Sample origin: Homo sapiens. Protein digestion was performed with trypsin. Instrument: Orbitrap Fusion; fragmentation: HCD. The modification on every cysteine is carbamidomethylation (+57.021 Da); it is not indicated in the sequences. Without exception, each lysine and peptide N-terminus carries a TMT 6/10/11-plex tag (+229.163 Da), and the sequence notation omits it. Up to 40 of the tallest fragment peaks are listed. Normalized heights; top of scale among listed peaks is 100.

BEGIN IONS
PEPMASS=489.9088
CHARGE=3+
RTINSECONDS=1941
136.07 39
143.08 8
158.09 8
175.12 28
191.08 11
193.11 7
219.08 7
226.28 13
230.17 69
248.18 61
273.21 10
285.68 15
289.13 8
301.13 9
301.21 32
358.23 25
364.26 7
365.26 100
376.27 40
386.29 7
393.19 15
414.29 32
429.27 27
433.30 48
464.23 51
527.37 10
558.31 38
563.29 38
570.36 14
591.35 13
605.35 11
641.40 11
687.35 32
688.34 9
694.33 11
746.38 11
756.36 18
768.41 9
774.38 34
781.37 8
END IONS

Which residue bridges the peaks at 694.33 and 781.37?
The gap is 87.04, which matches serine (S), residue mass 87.03.

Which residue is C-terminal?
Arginine, R.

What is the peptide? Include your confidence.
QAEESMVASMR
Reliability: confident

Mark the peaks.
{"158.09": "y1-NH3", "175.12": "y1", "230.17": "cleaved tag", "289.13": "y2-NH3", "358.23": "b1", "393.19": "y3", "429.27": "b2", "464.23": "y4", "558.31": "b3", "563.29": "y5", "687.35": "b4", "694.33": "y6", "746.38": "a5", "756.36": "b5-H2O", "774.38": "b5", "781.37": "y7"}

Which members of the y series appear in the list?
y1, y3, y4, y5, y6 and y7.